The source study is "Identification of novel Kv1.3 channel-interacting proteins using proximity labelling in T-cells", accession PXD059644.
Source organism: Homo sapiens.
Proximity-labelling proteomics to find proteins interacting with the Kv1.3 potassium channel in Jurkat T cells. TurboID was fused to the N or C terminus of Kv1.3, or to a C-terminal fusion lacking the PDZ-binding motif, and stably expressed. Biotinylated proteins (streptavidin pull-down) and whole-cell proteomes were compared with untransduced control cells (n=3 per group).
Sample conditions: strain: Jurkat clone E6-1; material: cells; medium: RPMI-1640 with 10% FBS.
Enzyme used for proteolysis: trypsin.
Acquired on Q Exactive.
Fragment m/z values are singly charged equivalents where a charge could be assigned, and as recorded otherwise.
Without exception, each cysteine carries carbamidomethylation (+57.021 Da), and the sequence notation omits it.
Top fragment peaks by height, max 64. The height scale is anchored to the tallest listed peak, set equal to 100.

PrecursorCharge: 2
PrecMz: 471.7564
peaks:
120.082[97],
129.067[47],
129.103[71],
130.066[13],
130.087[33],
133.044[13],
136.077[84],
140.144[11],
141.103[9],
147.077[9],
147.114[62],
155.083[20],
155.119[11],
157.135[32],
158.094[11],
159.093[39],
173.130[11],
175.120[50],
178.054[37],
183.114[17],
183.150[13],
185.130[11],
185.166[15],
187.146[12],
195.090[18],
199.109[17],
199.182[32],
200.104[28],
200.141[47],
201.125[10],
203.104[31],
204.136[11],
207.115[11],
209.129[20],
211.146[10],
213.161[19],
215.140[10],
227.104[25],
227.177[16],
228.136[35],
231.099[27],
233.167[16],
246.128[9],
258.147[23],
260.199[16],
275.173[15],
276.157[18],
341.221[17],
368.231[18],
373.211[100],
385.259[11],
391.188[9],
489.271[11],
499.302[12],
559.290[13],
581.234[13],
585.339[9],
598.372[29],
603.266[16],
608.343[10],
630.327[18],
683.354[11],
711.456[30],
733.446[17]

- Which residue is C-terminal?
  K, that is, lysine.

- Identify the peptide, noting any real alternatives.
  GAAIAWPEK
Posterior probability: 0.99

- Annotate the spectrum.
  129.067  b2
129.103  y1-H2O
130.087  y1-NH3
147.114  y1
159.093  Imm-W
200.104  b3
258.147  y2-H2O
276.157  y2
373.211  y3
559.290  y4
630.327  y5

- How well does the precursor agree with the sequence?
  Since the calculated m/z is 471.7558, the error works out to +1.3 ppm.

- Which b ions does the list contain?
  b2 and b3.

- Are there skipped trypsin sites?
  No, none.